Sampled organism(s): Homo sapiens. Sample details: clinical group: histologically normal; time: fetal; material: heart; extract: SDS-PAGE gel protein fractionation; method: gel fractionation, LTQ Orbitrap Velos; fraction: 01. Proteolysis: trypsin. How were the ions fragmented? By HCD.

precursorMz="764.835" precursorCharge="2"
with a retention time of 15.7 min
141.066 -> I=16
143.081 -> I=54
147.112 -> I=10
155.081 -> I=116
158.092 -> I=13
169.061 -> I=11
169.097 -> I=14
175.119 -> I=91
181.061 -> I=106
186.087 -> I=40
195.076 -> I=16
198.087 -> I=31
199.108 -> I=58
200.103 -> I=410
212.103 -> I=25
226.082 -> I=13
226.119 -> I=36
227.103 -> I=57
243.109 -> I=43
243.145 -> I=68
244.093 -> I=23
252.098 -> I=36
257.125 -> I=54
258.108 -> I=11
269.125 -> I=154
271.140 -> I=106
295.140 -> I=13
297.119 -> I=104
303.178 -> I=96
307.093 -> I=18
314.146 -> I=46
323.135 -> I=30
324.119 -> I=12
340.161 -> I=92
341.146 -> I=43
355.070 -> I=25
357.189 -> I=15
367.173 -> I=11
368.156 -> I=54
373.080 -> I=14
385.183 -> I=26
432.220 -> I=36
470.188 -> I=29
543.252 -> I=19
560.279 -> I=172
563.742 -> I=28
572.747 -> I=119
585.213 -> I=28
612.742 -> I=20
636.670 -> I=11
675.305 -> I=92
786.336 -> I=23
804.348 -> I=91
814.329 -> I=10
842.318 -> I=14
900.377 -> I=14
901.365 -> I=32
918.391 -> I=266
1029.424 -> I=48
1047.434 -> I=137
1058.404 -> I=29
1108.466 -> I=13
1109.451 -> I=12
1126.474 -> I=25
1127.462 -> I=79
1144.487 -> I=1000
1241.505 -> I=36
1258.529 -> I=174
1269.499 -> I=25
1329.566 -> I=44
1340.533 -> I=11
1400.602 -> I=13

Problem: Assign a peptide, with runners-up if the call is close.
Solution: GAAANPENEDQQ[Deamidated]QR
P(correct): 0.90

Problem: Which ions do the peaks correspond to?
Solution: 143.081 is int. AA, 158.092 is y1-NH3, 175.119 is y1, 186.087 is int. AN, 199.108 is int. PE-CO, 200.103 is b3, 212.103 is int. NP, 226.082 is int. EN-H2O, 227.103 is int. PE, 243.145 is a4, 244.093 is int. EN, 257.125 is int. AAN, 258.108 is int. QQ[Deamidated], 271.140 is b4, 303.178 is y2, 323.135 is int. NPE-H2O, 341.146 is int. NPE, 357.189 is a5, 367.173 is b5-H2O, 368.156 is b5-NH3, 385.183 is b5, 432.220 is y3, 470.188 is int. PENE, 543.252 is y4-NH3, 560.279 is y4, 563.742 is y9-H2O^2, 572.747 is y9^2, 585.213 is int. PENED, 675.305 is y5, 786.336 is y6-H2O, 804.348 is y6, 900.377 is y7-H2O, 901.365 is y7-NH3, 918.391 is y7, 1029.424 is y8-H2O, 1047.434 is y8, 1126.474 is y9-H2O, 1127.462 is y9-NH3, 1144.487 is y9, 1241.505 is y10-NH3, 1258.529 is y10, 1329.566 is y11, 1400.602 is y12

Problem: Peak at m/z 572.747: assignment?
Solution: m/z 572.747 represents y9^2, namely the last 9 residues (PENEDQQQR), charge 2+.

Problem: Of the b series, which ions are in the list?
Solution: b3, b4 and b5.